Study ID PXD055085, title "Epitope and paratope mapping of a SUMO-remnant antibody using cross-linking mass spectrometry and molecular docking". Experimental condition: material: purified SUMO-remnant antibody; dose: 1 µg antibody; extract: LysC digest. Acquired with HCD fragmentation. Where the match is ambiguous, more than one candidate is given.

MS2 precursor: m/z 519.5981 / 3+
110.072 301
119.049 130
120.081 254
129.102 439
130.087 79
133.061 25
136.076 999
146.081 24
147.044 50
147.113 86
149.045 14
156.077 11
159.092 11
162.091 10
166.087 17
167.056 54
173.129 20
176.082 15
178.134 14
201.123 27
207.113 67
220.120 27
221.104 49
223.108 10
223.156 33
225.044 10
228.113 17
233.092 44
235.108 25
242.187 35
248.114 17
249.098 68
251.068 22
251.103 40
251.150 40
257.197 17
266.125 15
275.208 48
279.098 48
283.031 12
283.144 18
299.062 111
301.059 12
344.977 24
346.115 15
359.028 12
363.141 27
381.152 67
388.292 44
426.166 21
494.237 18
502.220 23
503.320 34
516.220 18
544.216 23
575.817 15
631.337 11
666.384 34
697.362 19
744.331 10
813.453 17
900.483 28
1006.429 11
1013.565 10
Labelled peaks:
- 147.113: y1
- 275.208: y2
- 388.292: y3
- 503.320: y4
- 666.384: y5
- 813.453: y6
- 900.483: y7
- 1013.565: y8
- 575.817: y9++
- 697.362: y11++
- 279.098: b2
- 544.216: b4
- 744.331: b6
- 129.102: y1-H2O
- 130.087: y1-NH3
- 257.197: y2-H2O
- 631.337: y10-NH3++
- 251.103: a2
- 516.220: a4
- 173.129: int. LS-CO
- 201.123: int. LS
- 207.113: int. SF-CO
- 223.156: int. HL-CO
- 235.108: int. SF
- 242.187: int. LK
- 251.150: int. HL
- 266.125: int. QH
- 381.152: int. DQH
- 426.166: int. FYD
- 494.237: int. DQHL
- 110.072: Imm-H
- 120.081: Imm-F
- 136.076: Imm-Y
Candidate: YDQHLSFYDLKK (99%)
Monoisotopic mass: 1555.7671 Da | Bond coverage: 11 of 11 | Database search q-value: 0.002 | Observed mass: 1555.772 Da